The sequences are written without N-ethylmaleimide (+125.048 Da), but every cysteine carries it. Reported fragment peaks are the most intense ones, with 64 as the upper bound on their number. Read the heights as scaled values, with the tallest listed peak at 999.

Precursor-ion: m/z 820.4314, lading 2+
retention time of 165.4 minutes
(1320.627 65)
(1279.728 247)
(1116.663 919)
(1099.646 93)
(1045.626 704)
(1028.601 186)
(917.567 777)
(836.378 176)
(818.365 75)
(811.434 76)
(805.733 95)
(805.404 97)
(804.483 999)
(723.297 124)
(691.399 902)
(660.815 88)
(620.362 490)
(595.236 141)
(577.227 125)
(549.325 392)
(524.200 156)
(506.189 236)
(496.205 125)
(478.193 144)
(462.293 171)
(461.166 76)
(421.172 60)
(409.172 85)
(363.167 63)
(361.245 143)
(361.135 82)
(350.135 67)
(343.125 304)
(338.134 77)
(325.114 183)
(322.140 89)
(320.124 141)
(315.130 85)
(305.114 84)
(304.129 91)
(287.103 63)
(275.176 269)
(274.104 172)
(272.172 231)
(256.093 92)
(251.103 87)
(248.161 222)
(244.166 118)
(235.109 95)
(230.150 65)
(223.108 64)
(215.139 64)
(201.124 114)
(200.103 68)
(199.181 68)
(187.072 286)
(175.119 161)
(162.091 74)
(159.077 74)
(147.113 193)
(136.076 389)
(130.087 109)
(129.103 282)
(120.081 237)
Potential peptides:
  ADSSYAQLLAASTLTK: 99%
Mods: none
Cleavages seen: 14 of 15
Protein: Ran-binding protein 16 (Ranbp16, Q9GQN0)
Organism: Drosophila melanogaster
Precursor neutral mass: 1638.848 Da
Residues the ladder does not order: A1-D2
Annotated peaks: 129.103 = y1-H2O | 130.087 = y1-NH3 | 136.076 = imm(Y) | 147.113 = y1 | 159.077 = a2 | 187.072 = b2 | 200.103 = internal AQ | 215.139 = internal TL | 223.108 = internal SY-CO | 230.150 = y2-H2O | 235.109 = internal YA | 248.161 = y2 | 251.103 = internal SY | 256.093 = b3-H2O | 274.104 = b3 | 304.129 = internal SYA-H2O | 320.124 = internal SSY-H2O | 322.140 = internal SYA | 338.134 = internal SSY | 343.125 = b4-H2O | 361.135 = b4 | 361.245 = y3 | 363.167 = internal YAQ | 409.172 = internal SSYA | 462.293 = y4 | 496.205 = a5 | 506.189 = b5-H2O | 524.200 = b5 | 549.325 = y5 | 577.227 = b6-H2O | 595.236 = b6 | 620.362 = y6 | 691.399 = y7 | 723.297 = b7 | 804.483 = y8 | 818.365 = b8-H2O | 836.378 = b8 | 917.567 = y9 | 1028.601 = y10-NH3 | 1045.626 = y10 | 1099.646 = y11-NH3 | 1116.663 = y11 | 1279.728 = y12

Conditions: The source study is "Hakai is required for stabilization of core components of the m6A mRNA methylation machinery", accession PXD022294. Organism(s): Drosophila melanogaster. Digestion of the proteins employed trypsin. MS2 spectra: HCD, acquired on Q Exactive Plus.